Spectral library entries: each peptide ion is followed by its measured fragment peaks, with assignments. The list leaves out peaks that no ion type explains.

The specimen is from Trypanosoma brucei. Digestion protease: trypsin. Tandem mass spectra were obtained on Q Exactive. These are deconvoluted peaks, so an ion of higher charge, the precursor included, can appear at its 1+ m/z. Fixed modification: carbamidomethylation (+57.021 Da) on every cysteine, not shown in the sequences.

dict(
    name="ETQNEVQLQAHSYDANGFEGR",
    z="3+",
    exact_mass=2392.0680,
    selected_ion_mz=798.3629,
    peakList=[
    (101.072, 39, "imm(Q)"),
    (102.055, 22, "a_1"),
    (110.072, 35, "imm(H)"),
    (120.081, 15, "imm(F)"),
    (136.076, 28, "imm(Y)"),
    (175.119, 33, "y_1"),
    (213.087, 26, "b_2-18"),
    (226.083, 16, "int. NE-18"),
    (228.135, 22, "int. VQ"),
    (232.141, 29, "y_2"),
    (244.093, 21, "int. NE"),
    (455.187, 18, "b_4-18"),
    (565.278, 16, "y_5"),
    (584.233, 33, "b_5-18"),
    (750.354, 51, "y_7"),
    (837.882, 13, "y_15-18^2"),
    (838.371, 43, "y_15-17^2"),
    (865.375, 17, "y_8"),
    (952.441, 12, "y_17-17^2"),
    (960.936, 15, "y_17^2"),
    (1115.478, 83, "y_10"),
    (1252.533, 38, "y_11"),
    (1433.608, 47, "y_13-18"),
    (1564.716, 57, "y_14"),
    (1791.841, 100, "y_16"),
    (2034.915, 52, "y_18"),
    (2145.957, 14, "y_19-17")
]
)
Match confidence: confident, 99%

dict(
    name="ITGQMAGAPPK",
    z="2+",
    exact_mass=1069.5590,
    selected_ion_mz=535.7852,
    peakList=[
    (101.072, 11, "imm(Q)"),
    (104.053, 43, "imm(M)"),
    (129.103, 23, "y_1-18"),
    (130.087, 4, "y_1-17"),
    (147.113, 6, "y_1"),
    (187.144, 5, "a_2"),
    (215.139, 3, "b_2"),
    (260.108, 10, "int. MAG"),
    (262.151, 100, "y_6-17^2"),
    (341.220, 17, "y_3"),
    (602.304, 3, "b_6"),
    (671.353, 3, "y_7"),
    (730.350, 27, "b_8"),
    (856.422, 4, "y_9"),
    (957.481, 3, "y_10")
]
)
Match confidence: confident, 99%